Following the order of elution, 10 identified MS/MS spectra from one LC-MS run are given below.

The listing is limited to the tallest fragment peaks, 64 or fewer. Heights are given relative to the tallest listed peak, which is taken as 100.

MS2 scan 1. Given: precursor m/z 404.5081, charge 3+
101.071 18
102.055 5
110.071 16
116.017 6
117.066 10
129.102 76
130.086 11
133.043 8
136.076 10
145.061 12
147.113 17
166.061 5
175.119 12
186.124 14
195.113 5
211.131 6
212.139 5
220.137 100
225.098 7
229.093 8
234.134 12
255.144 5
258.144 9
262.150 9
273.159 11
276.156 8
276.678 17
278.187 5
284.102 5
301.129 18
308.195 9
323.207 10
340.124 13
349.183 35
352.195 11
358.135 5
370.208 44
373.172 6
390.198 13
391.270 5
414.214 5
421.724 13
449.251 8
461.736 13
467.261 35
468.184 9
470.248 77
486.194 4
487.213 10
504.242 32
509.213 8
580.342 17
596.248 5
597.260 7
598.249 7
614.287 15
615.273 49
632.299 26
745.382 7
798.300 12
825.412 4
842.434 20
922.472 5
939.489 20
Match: LYHSDSC[Carbamidomethyl]SSR
Confidence in the match: probable
Other contenders: none
Mods: carbamidomethylation on C7 | Intensity explained: 13% | Taxon: Mus musculus | Measured neutral mass: 1210.502 Da | Order not fixed by the main ion series: L1-Y2, S4-D5
Marked peaks:
- immonium H, 110.071
- immonium C(cam), 133.043
- immonium Y, 136.076
- y(1), 175.119
- y(2), 262.150
- y(3), 349.183
- b(3), 414.214
- y(8) 2+, 468.184
- y(4), 509.213
- y(5), 596.248
- y(7), 798.300
Probably co-isolated: SGKPPLQNNEK [z=3] - b(2) 145.061, y(1) 147.113, y(2) 276.156, b(4) 370.208, y(3) 390.198, b(5) 467.261, y(4) 504.242, b(6) 580.342, y(5) 632.299, y(6) 745.382, y(7) 842.434, y(8) 939.489

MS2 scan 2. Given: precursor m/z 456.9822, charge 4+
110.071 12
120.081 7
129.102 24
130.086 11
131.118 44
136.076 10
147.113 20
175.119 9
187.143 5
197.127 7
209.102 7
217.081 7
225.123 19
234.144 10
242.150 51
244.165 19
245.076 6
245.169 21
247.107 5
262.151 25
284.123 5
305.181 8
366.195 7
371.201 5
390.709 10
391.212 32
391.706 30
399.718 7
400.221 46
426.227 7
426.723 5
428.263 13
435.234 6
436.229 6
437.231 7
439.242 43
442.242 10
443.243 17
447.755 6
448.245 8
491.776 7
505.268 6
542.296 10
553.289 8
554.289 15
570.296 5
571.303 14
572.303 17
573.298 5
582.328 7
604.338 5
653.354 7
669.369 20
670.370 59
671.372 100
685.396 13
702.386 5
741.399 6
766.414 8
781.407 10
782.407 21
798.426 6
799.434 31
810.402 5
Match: IPGEETDTIQHVKDSR
Confidence in the match: probable
Other contenders: none
Mods: none | Intensity explained: 10% | Taxon: Mus musculus | Measured neutral mass: 1823.900 Da | Order not fixed by the main ion series: I1-D7, K13-D14
Marked peaks:
- immonium H, 110.071
- y(1), 175.119
- y(2), 262.151
- y(6) 2+, 371.201
- y(7)-H2O 2+, 426.227
- y(7)-NH3 2+, 426.723
- y(7) 2+, 435.234
- y(8) 2+, 491.776
- y(4), 505.268
- y(9) 2+, 542.296
- y(5), 604.338
- y(6), 741.399

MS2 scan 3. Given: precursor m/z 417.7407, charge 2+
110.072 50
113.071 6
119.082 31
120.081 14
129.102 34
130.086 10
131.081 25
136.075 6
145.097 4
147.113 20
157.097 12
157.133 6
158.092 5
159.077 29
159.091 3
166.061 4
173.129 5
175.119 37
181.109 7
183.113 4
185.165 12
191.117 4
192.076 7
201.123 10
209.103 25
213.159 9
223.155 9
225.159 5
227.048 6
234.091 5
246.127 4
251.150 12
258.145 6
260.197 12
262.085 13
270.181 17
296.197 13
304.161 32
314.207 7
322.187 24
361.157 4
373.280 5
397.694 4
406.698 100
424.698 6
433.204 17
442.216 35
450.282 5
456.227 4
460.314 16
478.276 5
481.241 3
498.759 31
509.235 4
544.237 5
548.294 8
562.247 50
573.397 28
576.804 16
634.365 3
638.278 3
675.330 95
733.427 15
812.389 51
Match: TC[Carbamidomethyl]LSLIK
Confidence in the match: probable
Other contenders: none
Mods: carbamidomethylation on C2 | Intensity explained: 15% | Taxon: Mus musculus | Measured neutral mass: 833.467 Da | Order not fixed by the main ion series: none
Marked peaks:
- y(1)-H2O, 129.102
- y(1)-NH3, 130.086
- y(1), 147.113
- a(2), 234.091
- y(2), 260.197
- b(2), 262.085
- y(3), 373.280
- y(4), 460.314
- y(5), 573.397
- y(6), 733.427
Probably co-isolated: TGVLAHLEEER [z=3] - b(2) 159.077, y(1) 175.119, b(3) 258.145, y(2) 304.161, y(3) 433.204, y(4) 562.247, y(5) 675.330, y(6) 812.389

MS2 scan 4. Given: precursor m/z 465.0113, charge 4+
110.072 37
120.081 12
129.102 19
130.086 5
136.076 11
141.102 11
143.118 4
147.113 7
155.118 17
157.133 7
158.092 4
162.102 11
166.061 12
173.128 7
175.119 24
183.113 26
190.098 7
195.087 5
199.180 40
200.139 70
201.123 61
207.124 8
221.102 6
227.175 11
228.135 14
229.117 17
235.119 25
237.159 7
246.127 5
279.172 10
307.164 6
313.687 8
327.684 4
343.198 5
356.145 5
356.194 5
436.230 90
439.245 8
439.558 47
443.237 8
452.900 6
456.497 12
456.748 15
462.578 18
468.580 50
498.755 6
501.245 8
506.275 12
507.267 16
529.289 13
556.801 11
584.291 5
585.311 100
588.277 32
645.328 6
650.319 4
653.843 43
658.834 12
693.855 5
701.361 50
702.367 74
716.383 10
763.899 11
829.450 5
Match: NLLLPHGVQAERPWAR
Confidence in the match: confident
Other contenders: none
Mods: none | Intensity explained: 56% | Taxon: Mus musculus | Measured neutral mass: 1856.016 Da | Order not fixed by the main ion series: N1-L2, A10-E11, P13-A15
Marked peaks:
- immonium H, 110.072
- y(1)-NH3, 158.092
- y(1), 175.119
- internal HG, 195.087
- internal LL-CO, 199.180
- a(2), 200.139
- internal PH-CO, 207.124
- internal LL, 227.175
- b(2), 228.135
- internal PH, 235.119
- y(5) 2+, 343.198
- internal GVQA, 356.194
- y(11) 3+, 436.230
- y(7) 2+, 443.237
- y(12) 3+, 468.580
- y(8)-NH3 2+, 498.755
- y(13) 3+, 506.275
- y(8) 2+, 507.267
- y(4), 529.289
- y(9) 2+, 556.801
- y(10) 2+, 585.311
- y(11)-NH3 2+, 645.328
- y(11) 2+, 653.843
- y(12)-NH3 2+, 693.855
- y(12) 2+, 702.367

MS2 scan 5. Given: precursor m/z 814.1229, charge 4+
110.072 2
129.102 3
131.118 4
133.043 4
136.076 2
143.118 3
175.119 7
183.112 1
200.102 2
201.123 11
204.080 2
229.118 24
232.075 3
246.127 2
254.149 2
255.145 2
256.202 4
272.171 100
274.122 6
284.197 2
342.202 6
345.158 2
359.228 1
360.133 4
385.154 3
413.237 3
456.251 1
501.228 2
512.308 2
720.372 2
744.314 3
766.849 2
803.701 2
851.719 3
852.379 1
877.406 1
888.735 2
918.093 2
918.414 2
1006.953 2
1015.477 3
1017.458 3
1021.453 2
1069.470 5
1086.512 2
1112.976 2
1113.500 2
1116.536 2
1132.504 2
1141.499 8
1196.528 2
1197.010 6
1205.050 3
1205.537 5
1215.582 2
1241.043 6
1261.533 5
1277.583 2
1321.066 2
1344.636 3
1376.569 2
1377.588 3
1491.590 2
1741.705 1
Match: VELC[Carbamidomethyl]AQGSPDLAHLDDGPYEAGGEKEQDPR
Confidence in the match: probable
Other contenders: none
Mods: carbamidomethylation on C4 | Intensity explained: 66% | Taxon: Mus musculus | Measured neutral mass: 3252.462 Da | Order not fixed by the main ion series: V1-E2, A5-Q6, G7-S8, P9-A12, H13-D16, G17-E20, G22-D28
Marked peaks:
- immonium H, 110.072
- immonium C(cam), 133.043
- immonium Y, 136.076
- y(1), 175.119
- internal AQ, 200.102
- a(2), 201.123
- internal C[Carbamidomethyl]A-CO, 204.080
- b(2), 229.118
- internal C[Carbamidomethyl]A, 232.075
- internal LC[Carbamidomethyl]-CO, 246.127
- y(2)-NH3, 255.145
- y(2), 272.171
- internal LC[Carbamidomethyl], 274.122
- b(3), 342.202
- internal LC[Carbamidomethyl]A, 345.158
- internal C[Carbamidomethyl]AQ, 360.133
- internal KEQD, 501.228
- y(14) 2+, 766.849
- y(22) 3+, 803.701
- y(24) 3+, 851.719
- b(16)-H2O 2+, 852.379
- y(26) 3+, 918.093
- y(18) 2+, 1006.953
- y(9), 1015.477
- y(10), 1086.512
- y(22)-NH3 2+, 1196.528
- y(22) 2+, 1205.050

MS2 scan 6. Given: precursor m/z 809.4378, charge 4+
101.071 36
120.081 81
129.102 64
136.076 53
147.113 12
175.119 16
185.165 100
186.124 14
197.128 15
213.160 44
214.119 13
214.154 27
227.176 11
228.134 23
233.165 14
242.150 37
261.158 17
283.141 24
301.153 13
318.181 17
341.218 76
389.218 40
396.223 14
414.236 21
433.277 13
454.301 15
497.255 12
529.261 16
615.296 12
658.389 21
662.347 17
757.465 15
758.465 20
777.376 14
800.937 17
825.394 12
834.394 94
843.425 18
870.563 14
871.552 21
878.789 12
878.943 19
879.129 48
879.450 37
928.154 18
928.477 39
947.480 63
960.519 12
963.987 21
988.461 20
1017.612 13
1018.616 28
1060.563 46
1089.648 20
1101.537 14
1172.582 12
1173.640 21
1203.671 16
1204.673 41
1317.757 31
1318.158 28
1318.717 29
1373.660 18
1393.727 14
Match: LVQLFPSDTTLKNDLGVGYLLLGDNDSAKK
Confidence in the match: probable
Other contenders: none
Mods: none | Intensity explained: 56% | Taxon: Mus musculus | Measured neutral mass: 3233.722 Da | Order not fixed by the main ion series: L1-V2, P6-V17, G18-Y19, N25-D26, S27-K29
Marked peaks:
- immonium Q, 101.071
- immonium F, 120.081
- y(1)-H2O, 129.102
- immonium Y, 136.076
- y(1), 147.113
- a(2), 185.165
- b(2), 213.160
- internal GVG, 214.119
- internal QL-CO, 214.154
- internal LL, 227.176
- internal VQ, 228.134
- internal LF-CO, 233.165
- internal QL, 242.150
- internal LF, 261.158
- b(3), 341.218
- internal QLF, 389.218
- y(4), 433.277
- b(4), 454.301
- internal PSDTTL, 615.296
- y(6), 662.347
- y(7), 777.376
- y(8), 834.394
- y(25) 3+, 878.789
- y(9), 947.480
- y(10), 1060.563
- y(11), 1173.640
- y(13), 1393.727

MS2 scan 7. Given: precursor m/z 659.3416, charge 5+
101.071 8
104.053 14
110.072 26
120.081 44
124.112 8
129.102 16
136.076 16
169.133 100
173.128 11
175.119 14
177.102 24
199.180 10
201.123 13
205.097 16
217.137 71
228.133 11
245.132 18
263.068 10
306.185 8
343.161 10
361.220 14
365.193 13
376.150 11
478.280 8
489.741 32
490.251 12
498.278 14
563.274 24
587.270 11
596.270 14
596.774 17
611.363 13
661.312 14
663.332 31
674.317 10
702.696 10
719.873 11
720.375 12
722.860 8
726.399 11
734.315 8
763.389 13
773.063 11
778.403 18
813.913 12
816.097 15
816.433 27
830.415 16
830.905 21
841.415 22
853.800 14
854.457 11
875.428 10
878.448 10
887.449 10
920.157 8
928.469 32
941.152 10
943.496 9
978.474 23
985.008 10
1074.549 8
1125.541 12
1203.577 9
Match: LMGGLDM[Oxidation]LILNHITQTSLSLFHDDIHSVR
Confidence in the match: probable
Other contenders: none
Mods: oxidation on M7 | Intensity explained: 62% | Taxon: Mus musculus | Measured neutral mass: 3291.672 Da | Order not fixed by the main ion series: L1-M2, G3-L5, D6-M7, L10-N11, T14-Q15, S19-L20, S27-V28
Marked peaks:
- immonium Q, 101.071
- immonium M, 104.053
- immonium H, 110.072
- immonium F, 120.081
- internal SL-CO, 173.128
- y(1), 175.119
- internal SL, 201.123
- a(2), 217.137
- internal LN, 228.133
- b(2), 245.132
- internal DM[Oxidation], 263.068
- y(5) 2+, 306.185
- internal GGLD, 343.161
- y(3), 361.220
- internal LNH, 365.193
- internal LDM[Oxidation], 376.150
- internal ILNH, 478.280
- y(8) 2+, 489.741
- y(4), 498.278
- y(9) 2+, 563.274
- y(5), 611.363
- y(11) 2+, 663.332
- y(18) 3+, 702.696
- y(12) 2+, 719.873
- y(12) 2+ isotope, 720.375
- b(7), 734.315
- y(13) 2+, 763.389
- y(20) 3+, 778.403
- y(14) 2+, 813.913
- y(21) 3+, 816.097
- y(21) 3+ isotope, 816.433
- y(7), 841.415
- y(22) 3+, 853.800
- y(16) 2+, 928.469
- y(24) 3+, 941.152
- y(8), 978.474
- y(17) 2+, 985.008
- y(9), 1125.541

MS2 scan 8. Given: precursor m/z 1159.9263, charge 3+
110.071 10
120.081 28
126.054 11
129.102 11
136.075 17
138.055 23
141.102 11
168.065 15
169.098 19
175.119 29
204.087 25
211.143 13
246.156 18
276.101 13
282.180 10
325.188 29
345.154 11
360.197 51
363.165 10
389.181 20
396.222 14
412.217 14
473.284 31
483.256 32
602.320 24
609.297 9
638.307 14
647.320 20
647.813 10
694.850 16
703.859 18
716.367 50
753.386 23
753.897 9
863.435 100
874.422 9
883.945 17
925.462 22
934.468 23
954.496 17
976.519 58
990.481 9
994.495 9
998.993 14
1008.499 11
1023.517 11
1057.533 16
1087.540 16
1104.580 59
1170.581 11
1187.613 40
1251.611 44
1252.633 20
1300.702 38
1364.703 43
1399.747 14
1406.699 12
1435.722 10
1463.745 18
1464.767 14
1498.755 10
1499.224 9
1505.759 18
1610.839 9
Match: APLNSPPSQHYTIVFNTFVLM[Oxidation]QLFNEINAR
Confidence in the match: confident
Other contenders: none
Mods: oxidation on M21 | Intensity explained: 80% | Taxon: Mus musculus | Measured neutral mass: 3476.757 Da | Order not fixed by the main ion series: A1-P2, P6-T12, F15-N16
Marked peaks:
- immonium H, 110.071
- immonium F, 120.081
- immonium Y, 136.075
- a(2), 141.102
- b(2), 169.098
- y(1), 175.119
- internal PL, 211.143
- y(2), 246.156
- internal M[Oxidation]Q, 276.101
- b(3), 282.180
- internal PLN, 325.188
- internal FNT-H2O, 345.154
- y(3), 360.197
- internal FNT, 363.165
- internal LM[Oxidation]Q, 389.181
- b(4), 396.222
- internal PLNS, 412.217
- y(4), 473.284
- b(5), 483.256
- y(5), 602.320
- b(12)-H2O 2+, 638.307
- b(12) 2+, 647.320
- b(13)-H2O 2+, 694.850
- b(13) 2+, 703.859
- y(6), 716.367
- b(14) 2+, 753.386
- y(7), 863.435
- b(16) 2+, 883.945
- b(17)-H2O 2+, 925.462
- b(17) 2+, 934.468
- y(8), 976.519
- b(18)-H2O 2+, 998.993
- b(19) 2+, 1057.533
- y(9)-NH3, 1087.540
- y(9), 1104.580
- b(21) 2+, 1187.613
- y(10), 1251.611
- y(11)-CH4SO, 1300.702
- y(11), 1364.703
- b(13), 1406.699
- y(12), 1463.745
- b(14), 1505.759
- y(13), 1610.839

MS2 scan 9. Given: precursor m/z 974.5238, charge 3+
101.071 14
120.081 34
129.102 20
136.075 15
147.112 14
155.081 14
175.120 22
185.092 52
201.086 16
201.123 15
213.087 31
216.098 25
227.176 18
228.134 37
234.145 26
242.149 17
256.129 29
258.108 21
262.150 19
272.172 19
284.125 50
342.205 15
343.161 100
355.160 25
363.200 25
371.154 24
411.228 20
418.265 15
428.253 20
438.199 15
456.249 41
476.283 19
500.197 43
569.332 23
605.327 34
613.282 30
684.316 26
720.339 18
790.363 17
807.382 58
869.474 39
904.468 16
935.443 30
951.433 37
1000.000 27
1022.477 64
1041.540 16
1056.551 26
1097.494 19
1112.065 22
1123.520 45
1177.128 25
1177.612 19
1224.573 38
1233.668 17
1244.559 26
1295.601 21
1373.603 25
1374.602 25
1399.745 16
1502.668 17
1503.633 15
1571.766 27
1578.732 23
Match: LNDILLQLNSLISSVQEHGNSLDAISK
Confidence in the match: probable
Other contenders: none
Mods: none | Intensity explained: 30% | Taxon: Mus musculus | Measured neutral mass: 2920.550 Da | Order not fixed by the main ion series: L1-N2, L6-Q7, N9-I12, S13-E17, G19-D23, A24-I25
Marked peaks:
- immonium Q, 101.071
- y(1)-H2O, 129.102
- y(1), 147.112
- y(4)-NH3 2+, 201.123
- b(2), 228.134
- y(2), 234.145
- internal DIL, 342.205
- b(3), 343.161
- y(4), 418.265
- a(4), 428.253
- b(4), 456.249
- b(5), 569.332
- y(9), 904.468
- y(19) 2+, 1000.000
- y(10), 1041.540
- y(20) 2+, 1056.551
- y(21)-NH3 2+, 1112.065
- y(22) 2+, 1177.128
- y(23) 2+, 1233.668
- y(15), 1571.766

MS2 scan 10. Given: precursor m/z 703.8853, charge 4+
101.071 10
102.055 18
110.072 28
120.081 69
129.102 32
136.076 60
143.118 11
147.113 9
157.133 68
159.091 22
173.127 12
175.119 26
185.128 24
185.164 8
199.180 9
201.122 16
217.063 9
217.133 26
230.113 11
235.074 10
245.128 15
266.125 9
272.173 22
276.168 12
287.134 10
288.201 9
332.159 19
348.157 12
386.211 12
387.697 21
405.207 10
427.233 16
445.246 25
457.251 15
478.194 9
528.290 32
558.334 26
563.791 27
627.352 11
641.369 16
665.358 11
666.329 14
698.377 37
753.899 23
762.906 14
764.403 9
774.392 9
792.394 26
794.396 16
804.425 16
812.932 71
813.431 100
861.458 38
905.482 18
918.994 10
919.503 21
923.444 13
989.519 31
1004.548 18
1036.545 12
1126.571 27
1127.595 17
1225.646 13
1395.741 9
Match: ALPFSLISM[Oxidation]LVTQGLVHQGYLAANPR
Confidence in the match: confident
Other contenders: none
Mods: oxidation on M9 | Intensity explained: 71% | Taxon: Mus musculus | Measured neutral mass: 2811.512 Da | Order not fixed by the main ion series: A1-L2, P3-M9, L10-V11, T12-Q13, G14-L15
Marked peaks:
- immonium Q, 101.071
- immonium H, 110.072
- immonium F, 120.081
- immonium Y, 136.076
- a(2), 157.133
- internal SL-CO, 173.127
- y(1), 175.119
- b(2), 185.128
- internal SL, 201.122
- internal SM[Oxidation]-H2O, 217.063
- internal PF-CO, 217.133
- internal TQ, 230.113
- internal SM[Oxidation], 235.074
- internal PF, 245.128
- internal HQ, 266.125
- y(2), 272.173
- internal TQG, 287.134
- internal PFS, 332.159
- internal ISM[Oxidation], 348.157
- y(3), 386.211
- internal LPFS, 445.246
- y(4), 457.251
- y(5), 528.290
- y(10) 2+, 563.791
- y(6), 641.369
- y(13) 2+, 698.377
- y(14)-NH3 2+, 753.899
- y(7), 804.425
- y(15) 2+, 812.932
- y(15) 2+ isotope, 813.431
- y(8), 861.458
- y(17) 2+, 918.994
- y(17) 2+ isotope, 919.503
- y(9), 989.519
- y(10), 1126.571
- y(11), 1225.646
- y(13), 1395.741

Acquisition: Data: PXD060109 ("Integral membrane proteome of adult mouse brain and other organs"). The biological source of the sample is Mus musculus. Membrane preparations extracted with 100 mM Na2CO3 pH 11, pellets solubilized in ComplexioLyte91, short SDS-PAGE, in-gel tryptic digestion; nanoLC C18 reversed-phase, LTQ Orbitrap XL (also Q Exactive HF-X), label-free quantification. The sample: genotype: wild type; material: bladder; extract: integral membrane fraction (carbonate-extracted); time: adult. Digestion protease: trypsin.